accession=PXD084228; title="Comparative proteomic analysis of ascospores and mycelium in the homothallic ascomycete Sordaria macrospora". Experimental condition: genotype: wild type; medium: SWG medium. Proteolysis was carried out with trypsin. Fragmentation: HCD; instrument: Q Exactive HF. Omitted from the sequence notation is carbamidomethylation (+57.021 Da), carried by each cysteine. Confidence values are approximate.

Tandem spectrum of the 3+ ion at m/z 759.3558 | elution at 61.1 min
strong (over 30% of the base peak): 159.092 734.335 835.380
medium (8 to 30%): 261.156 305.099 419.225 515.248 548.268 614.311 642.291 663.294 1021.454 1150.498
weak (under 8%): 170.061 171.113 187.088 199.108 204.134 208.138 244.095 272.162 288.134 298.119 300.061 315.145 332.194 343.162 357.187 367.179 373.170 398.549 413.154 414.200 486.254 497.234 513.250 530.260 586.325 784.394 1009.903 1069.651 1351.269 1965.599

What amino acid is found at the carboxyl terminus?
Lysine, K.

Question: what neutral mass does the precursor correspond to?
2275.046 Da, found by subtracting 1.00728 from the m/z and multiplying the difference by 3.

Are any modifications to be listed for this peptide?
No, nothing to report.

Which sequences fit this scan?
TGLQDVPTWQEWTADESAGGK (0.99)

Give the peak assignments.
W immonium 159.092
int GL 171.113
int PT 199.108
y2 204.134
int QD 244.095
y3 261.156
b3 272.162
int TW 288.134
int WQ 315.145
y4 332.194
int QDV 343.162
int GLQD 414.200
y5 419.225
b5-H2O 497.234
int PTWQ 513.250
b5 515.248
y6-H2O 530.260
y6 548.268
b6 614.311
int PTWQE 642.291
y7 663.294
y8 734.335
y9 835.380
y10 1021.454
y11 1150.498

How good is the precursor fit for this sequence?
theoretical_mz=759.3537; error=+2.8 ppm.